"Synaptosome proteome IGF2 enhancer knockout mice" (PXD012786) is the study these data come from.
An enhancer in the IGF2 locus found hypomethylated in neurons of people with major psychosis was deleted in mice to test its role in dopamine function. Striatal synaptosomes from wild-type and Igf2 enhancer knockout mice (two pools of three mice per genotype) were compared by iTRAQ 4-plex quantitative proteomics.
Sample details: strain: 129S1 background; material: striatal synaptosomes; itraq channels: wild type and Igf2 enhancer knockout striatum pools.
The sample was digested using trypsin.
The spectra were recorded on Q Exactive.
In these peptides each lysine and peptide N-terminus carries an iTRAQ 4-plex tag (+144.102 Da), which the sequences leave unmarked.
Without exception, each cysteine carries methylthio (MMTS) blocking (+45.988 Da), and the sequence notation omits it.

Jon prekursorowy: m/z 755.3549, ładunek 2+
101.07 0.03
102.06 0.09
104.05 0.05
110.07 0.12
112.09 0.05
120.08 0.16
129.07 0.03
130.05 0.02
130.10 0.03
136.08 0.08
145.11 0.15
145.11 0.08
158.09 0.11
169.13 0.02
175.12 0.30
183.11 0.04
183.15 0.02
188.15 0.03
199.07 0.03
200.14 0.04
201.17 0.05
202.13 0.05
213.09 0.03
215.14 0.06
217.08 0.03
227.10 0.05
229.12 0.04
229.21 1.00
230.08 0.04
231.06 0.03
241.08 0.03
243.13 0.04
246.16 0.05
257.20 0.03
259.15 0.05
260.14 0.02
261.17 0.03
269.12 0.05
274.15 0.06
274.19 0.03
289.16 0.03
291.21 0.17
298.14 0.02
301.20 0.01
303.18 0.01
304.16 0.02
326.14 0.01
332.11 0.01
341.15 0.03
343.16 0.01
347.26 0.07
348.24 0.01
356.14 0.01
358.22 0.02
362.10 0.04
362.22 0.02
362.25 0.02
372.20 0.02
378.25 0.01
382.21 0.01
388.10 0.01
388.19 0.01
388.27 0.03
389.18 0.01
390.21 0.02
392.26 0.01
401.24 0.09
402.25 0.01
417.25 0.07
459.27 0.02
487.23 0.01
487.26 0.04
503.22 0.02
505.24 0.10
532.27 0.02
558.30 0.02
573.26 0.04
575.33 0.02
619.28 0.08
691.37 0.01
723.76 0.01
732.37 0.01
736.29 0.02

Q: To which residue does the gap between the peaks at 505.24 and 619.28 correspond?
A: They sit 114.04 apart, and that matches asparagine (N) (residue mass 114.04).

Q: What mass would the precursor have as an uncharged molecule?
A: 1508.695 Da, the result of (m/z minus 1.00728) times 2.

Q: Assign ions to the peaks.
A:
* 102.06 = Imm-E
* 104.05 = Imm-M
* 112.09 = Imm-R-NH3
* 145.11 = cleaved tag
* 158.09 = y1-NH3
* 175.12 = y1
* 202.13 = b1
* 261.17 = a2
* 289.16 = b2
* 304.16 = y2
* 343.16 = int DNL
* 362.10 = int MDD
* 362.22 = a3
* 372.20 = b3-H2O
* 390.21 = b3
* 417.25 = y3
* 487.23 = b4-H2O
* 505.24 = b4
* 532.27 = y4
* 619.28 = b5
* 732.37 = b6

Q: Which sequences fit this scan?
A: GSTDNLMDDIER
Probability: 0.99

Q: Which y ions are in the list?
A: y1, y2, y3 and y4.

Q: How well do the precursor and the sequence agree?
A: m/z (calc) = 755.3522; error = +3.6 ppm.

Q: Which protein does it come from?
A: T-complex protein 1 subunit theta (Cct8, P42932), residues 379 to 390; number of other genes with the same peptide: 1.

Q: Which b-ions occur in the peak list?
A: b1, b2, b3, b4, b5 and b6.